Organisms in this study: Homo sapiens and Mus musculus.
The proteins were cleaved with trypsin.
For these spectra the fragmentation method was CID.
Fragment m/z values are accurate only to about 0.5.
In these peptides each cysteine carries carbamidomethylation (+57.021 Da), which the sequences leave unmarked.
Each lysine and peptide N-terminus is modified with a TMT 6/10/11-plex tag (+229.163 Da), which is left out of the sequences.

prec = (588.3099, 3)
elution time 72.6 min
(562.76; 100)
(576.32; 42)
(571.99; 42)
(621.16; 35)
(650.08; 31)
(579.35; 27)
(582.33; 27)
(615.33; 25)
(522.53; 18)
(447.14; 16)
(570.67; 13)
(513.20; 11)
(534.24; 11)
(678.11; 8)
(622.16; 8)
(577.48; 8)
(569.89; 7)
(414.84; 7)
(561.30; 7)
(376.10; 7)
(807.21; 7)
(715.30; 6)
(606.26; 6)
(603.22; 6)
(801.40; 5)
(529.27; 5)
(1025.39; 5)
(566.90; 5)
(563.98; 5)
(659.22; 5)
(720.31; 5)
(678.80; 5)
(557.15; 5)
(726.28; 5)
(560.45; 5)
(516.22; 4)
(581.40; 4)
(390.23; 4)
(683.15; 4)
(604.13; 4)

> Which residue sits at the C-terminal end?
Arginine (R).

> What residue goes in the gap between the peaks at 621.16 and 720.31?
The separation is 99.15, consistent with valine (V) at residue mass 99.07.

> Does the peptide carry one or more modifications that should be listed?
Negative.

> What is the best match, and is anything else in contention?
1. LQEDLQSVSSGSQR 99%

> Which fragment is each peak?
  390.23 y3
  447.14 y4
  513.20 b7-18^2
  522.53 b7^2
  534.24 y5
  562.76 b8-18^2
  571.99 b8^2
  603.22 y6-18
  606.26 b9-18^2
  615.33 b9^2
  621.16 y6
  622.16 y6 M+1
  650.08 b10-18^2
  715.30 b4
  720.31 y7
  807.21 y8

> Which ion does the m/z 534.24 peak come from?
Peak m/z 534.24 -> y5: the last 5 residues (SGSQR), charge 1+.

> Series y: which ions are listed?
y3, y4, y5, y6, y7 and y8.